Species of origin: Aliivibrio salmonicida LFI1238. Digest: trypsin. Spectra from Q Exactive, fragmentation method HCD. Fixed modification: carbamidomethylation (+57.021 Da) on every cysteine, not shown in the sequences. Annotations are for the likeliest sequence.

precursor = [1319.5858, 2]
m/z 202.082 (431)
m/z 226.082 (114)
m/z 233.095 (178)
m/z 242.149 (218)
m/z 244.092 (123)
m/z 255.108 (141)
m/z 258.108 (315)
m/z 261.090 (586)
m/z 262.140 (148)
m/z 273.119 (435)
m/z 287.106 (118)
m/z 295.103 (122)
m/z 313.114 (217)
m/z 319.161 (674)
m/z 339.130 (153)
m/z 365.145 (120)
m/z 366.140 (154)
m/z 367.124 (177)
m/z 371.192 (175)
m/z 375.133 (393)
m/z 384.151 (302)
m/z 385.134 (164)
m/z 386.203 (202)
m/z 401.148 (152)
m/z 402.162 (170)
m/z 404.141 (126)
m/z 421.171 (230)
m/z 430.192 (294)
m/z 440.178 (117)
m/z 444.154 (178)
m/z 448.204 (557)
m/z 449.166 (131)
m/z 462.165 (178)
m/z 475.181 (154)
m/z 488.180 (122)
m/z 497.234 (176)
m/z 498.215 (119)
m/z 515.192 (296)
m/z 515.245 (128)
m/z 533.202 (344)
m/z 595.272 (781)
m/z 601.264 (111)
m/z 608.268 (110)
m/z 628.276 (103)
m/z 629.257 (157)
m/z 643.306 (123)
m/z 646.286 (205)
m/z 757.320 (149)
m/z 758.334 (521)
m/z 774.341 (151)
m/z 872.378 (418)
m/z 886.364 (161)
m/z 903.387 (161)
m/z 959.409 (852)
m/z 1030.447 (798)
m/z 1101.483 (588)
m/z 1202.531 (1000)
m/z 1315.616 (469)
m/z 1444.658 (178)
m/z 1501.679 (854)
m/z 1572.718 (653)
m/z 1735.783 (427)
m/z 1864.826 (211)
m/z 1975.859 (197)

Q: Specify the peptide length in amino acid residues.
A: Length: 24 residues.

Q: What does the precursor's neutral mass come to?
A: With 1.00728 as the proton mass, (m/z − 1.00728) × 2 = 2637.157 Da.

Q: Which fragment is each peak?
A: 262.140 (y2); 319.161 (y3); 448.204 (y4); 595.272 (y5); 758.334 (y6); 872.378 (y7); 959.409 (y8); 1030.447 (y9); 1101.483 (y10); 1202.531 (y11); 1315.616 (y12); 1444.658 (y13); 1501.679 (y14); 1572.718 (y15); 1735.783 (y16); 1864.826 (y17); 261.090 (b2); 375.133 (b3); 462.165 (b4); 533.202 (b5); 646.286 (b6); 774.341 (b7); 903.387 (b8); 430.192 (y4-H2O); 1975.859 (y18-NH3); 444.154 (b4-H2O); 515.192 (b5-H2O); 628.276 (b6-H2O); 629.257 (b6-NH3); 757.320 (b7-NH3); 886.364 (b8-NH3); 233.095 (a2); 202.082 (internal NS); 226.082 (internal EN-H2O); 242.149 (internal LQ); 244.092 (internal EN); 255.108 (internal NSA-H2O); 258.108 (internal QE); 273.119 (internal NSA); 365.145 (internal SNY); 371.192 (internal LQE); 386.203 (internal NSAL); 402.162 (internal ENSA); 421.171 (internal QEY); 440.178 (internal YFE); 449.166 (internal FEGD)

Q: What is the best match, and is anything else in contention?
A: MENSALQEYAGEITAASNYFEGDK, probability 99%

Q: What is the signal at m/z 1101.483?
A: The peak at m/z 1101.483 is assigned to y10, which represents the last 10 residues (AASNYFEGDK), charge 1+.